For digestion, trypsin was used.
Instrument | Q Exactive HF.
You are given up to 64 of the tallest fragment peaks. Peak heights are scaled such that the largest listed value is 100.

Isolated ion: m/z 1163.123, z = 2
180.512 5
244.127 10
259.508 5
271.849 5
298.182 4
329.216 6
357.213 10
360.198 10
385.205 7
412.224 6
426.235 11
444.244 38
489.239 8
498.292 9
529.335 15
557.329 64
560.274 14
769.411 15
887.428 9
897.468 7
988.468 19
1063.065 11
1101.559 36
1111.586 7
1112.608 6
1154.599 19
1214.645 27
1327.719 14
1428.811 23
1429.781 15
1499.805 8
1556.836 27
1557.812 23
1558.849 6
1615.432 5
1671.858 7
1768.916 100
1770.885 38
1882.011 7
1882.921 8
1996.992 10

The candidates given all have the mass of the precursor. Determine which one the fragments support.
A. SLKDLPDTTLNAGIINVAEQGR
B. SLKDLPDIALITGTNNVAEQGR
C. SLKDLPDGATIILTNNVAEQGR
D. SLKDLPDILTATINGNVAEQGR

C, peptide SLKDLPDGATIILTNNVAEQGR. For the b and y ions, the match counts are 13 for A, 15 for B, 21 for C and 13 for D.

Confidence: firm
Interpreted peaks: 244.127 -> int KD, 329.216 -> b3, 357.213 -> int LKD, 360.198 -> y3, 426.235 -> b4-18, 444.244 -> b4, 489.239 -> y4, 529.335 -> a5, 557.329 -> b5, 560.274 -> y5, 769.411 -> b7, 887.428 -> y8, 897.468 -> b9, 988.468 -> y9, 1063.065 -> y20(2+), 1101.559 -> y10, 1111.586 -> b11, 1154.599 -> parent-17(2+), 1214.645 -> y11, 1327.719 -> y12, 1499.805 -> y14, 1556.836 -> y15, 1671.858 -> y16, 1768.916 -> y17, 1882.011 -> y18, 1996.992 -> y19